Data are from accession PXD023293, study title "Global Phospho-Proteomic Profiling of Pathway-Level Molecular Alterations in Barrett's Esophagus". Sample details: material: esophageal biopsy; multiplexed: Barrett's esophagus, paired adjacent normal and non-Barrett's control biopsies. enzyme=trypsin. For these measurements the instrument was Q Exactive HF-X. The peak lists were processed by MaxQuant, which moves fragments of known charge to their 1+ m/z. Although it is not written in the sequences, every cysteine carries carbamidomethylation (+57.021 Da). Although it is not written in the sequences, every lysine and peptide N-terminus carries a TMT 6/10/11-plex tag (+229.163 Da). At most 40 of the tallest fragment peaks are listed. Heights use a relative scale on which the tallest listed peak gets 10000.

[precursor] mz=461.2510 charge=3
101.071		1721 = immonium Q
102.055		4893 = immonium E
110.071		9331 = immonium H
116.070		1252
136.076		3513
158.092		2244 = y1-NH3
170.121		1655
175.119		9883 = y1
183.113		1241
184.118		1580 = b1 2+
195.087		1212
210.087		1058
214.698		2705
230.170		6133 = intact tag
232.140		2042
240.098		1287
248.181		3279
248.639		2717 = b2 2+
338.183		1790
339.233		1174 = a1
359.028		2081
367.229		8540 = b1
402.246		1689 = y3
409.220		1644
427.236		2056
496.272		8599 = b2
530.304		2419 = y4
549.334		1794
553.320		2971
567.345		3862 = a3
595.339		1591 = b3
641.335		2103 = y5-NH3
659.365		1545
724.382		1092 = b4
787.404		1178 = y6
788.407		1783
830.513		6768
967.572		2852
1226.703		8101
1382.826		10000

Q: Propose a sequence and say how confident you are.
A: HEVEQQNIR
Estimated confidence: 99%
Other candidates: nothing close

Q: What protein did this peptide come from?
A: Serine/threonine-protein kinase TAO3 (TAOK3, Q9H2K8), residues 624 to 632.

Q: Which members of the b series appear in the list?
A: b1, b2, b3 and b4.

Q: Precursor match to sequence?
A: The m/z calculates to 461.2510, so the error is -0.1 ppm.

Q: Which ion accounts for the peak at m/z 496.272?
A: At m/z 496.272: b2, corresponding to the first 2 residues (HE), charge 1+.